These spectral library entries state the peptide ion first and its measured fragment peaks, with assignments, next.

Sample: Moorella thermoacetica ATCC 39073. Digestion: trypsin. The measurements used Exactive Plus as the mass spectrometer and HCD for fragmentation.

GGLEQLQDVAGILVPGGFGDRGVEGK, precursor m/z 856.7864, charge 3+
```
183.112: 34
183.148: 25
185.164: 42 = int(LV-CO)
187.107: 31 = y2-NH3
197.128: 26 = int(VP)
200.138: 41 = a3
201.122: 41
204.134: 66 = y2
211.143: 25
212.102: 28 = int(PGG)
213.159: 29 = int(LV)
215.138: 32 = int(LE-CO)
228.133: 138 = b3
233.164: 36
240.096: 39 = int(EQ-H2O)
242.149: 84 = int(QL)
243.132: 68 = int(LE)
244.092: 48 = int(QD)
258.107: 45 = int(EQ)
284.194: 61 = int(GIL)
300.152: 26 = int(GLE)
311.170: 39 = int(VPGG)
312.152: 23
313.223: 25
315.164: 16 = y3-H2O
329.181: 36 = a4
339.163: 57 = b4-H2O
341.216: 37 = int(VAGI)
343.161: 56 = int(QDV)
353.180: 24 = int(LEQ-H2O)
355.232: 53 = int(AGIL)
357.175: 113 = b4
371.190: 37 = int(LEQ)
424.253: 32
452.247: 52
454.193: 29
454.298: 46
456.241: 63 = int(LQDV)
467.221: 54 = b5-H2O
468.211: 40 = b5-NH3
485.230: 66 = b5
539.279: 26
553.295: 26
567.277: 51
569.329: 51
581.299: 26 = b6-NH3
584.301: 25
588.291: 434 = y12++
596.264: 29
598.318: 44 = b6
637.822: 56 = y13++
645.367: 51 = y6
695.335: 30
697.390: 58
698.382: 25
751.667: 36
751.863: 21
767.406: 34
779.421: 54 = y16++
780.414: 15
796.447: 37
806.410: 15
814.938: 59 = y17++
817.406: 29 = y8
843.400: 25
850.735: 22
864.461: 33 = y18++
921.991: 56 = y19++
940.468: 31 = b9
963.492: 25
964.484: 26 = y9
966.440: 37
972.451: 69
977.502: 35 = y20-NH3++
986.012: 29 = y20++
986.512: 51 = y20++ isotope
1021.502: 29 = y10
1029.473: 22
1042.551: 56 = y21++
1047.476: 73
1051.513: 28 = b11-NH3
1068.526: 83 = b11
1078.524: 69 = y11
1098.075: 37 = y22-NH3++
1106.582: 29 = y22++
1110.562: 29
1154.572: 32
1157.578: 39 = y12-H2O
1158.560: 39 = y12-NH3
1160.551: 24
1164.585: 31 = b12-NH3
1175.575: 999 = y12
1178.564: 38
1181.617: 48 = b12
1274.641: 98 = y13
1387.723: 127 = y14
1401.687: 25
1557.850: 42 = y16
1558.827: 34
1628.869: 40 = y17
```
Certainty: firm